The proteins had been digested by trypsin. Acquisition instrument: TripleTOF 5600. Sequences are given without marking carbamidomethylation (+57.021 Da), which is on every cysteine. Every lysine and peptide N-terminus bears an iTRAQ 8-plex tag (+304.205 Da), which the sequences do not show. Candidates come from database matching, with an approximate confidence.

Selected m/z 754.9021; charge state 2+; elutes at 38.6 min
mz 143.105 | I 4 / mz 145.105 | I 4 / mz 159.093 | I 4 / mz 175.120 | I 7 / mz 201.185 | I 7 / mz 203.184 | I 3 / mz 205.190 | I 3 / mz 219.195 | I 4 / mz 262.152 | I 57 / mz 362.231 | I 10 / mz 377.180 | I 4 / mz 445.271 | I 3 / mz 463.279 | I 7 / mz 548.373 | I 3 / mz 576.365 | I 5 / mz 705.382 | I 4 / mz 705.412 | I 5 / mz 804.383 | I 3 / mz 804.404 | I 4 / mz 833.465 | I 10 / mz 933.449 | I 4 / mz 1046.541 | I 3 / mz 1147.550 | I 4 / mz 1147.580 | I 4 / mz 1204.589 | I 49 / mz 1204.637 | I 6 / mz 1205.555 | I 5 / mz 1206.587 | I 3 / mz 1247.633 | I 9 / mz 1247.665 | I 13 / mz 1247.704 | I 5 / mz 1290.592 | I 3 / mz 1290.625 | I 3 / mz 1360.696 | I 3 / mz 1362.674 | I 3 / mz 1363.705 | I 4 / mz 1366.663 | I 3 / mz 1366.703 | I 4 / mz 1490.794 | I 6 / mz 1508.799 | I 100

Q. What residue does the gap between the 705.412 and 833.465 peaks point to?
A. Measured gap 128.053 versus residue mass 128.059: a match to glutamine (Q).

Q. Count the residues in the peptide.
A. Peptide length = 10 residues.

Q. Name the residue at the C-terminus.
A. R, that is, arginine.

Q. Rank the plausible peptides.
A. GTLEQWIDSR
Conf.: 0.99

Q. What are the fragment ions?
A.
159.093 immonium W
175.120 y_1+
262.152 y_2+
362.231 b_1+
377.180 y_3+
445.271 b_2-H2O+
463.279 b_2+
548.373 a_3+
576.365 b_3+
705.412 b_4+
804.404 y_6+
833.465 b_5+
933.449 y_7+
1046.541 y_8+
1147.580 y_9+
1247.665 b_8+
1508.799 precursor+